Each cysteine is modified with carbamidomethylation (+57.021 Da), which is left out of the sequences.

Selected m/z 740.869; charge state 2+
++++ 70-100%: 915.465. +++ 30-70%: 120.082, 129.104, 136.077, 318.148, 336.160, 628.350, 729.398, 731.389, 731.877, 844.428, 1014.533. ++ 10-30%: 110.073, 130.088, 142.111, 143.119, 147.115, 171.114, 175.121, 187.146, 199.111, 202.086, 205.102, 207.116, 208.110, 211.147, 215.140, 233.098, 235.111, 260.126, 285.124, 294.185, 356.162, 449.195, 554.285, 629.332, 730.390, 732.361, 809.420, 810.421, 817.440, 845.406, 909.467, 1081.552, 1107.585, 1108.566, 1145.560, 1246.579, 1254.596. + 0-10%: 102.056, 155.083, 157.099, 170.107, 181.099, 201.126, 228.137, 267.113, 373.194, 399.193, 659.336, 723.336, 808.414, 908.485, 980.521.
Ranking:
1. SFTMVADTPENLR (secure, 99%)
Monoisotopic mass: 1479.7028 Da
Intensity explained: 40%
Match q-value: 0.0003
Source protein: LIM and SH3 domain protein 1 (LASP1, Q14847)
Protein's organism: Homo sapiens
Neutral mass: 1479.723 Da
Specificity: one end was not made by the enzyme
Order not shown by the fragments: S1-F2, P9-L12
Peak annotations:
ion	m/z
immonium E	102.056
immonium F	120.082
y1	175.121
a2	207.116
b2	235.111
b3-H2O	318.148
b3	336.160
b4-H2O	449.195
y5	628.350
y6	729.398
parent-NH3²⁺	732.361
y7	844.428
y8	915.465
y9	1014.533

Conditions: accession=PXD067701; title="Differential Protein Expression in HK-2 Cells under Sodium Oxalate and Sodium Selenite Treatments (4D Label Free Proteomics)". Sample from Homo sapiens. Experimental condition: strain: HK-2; material: cells; treatment: sodium oxalate. Protease used: trypsin. Peptides were fragmented with HCD and the spectra were recorded on Q Exactive.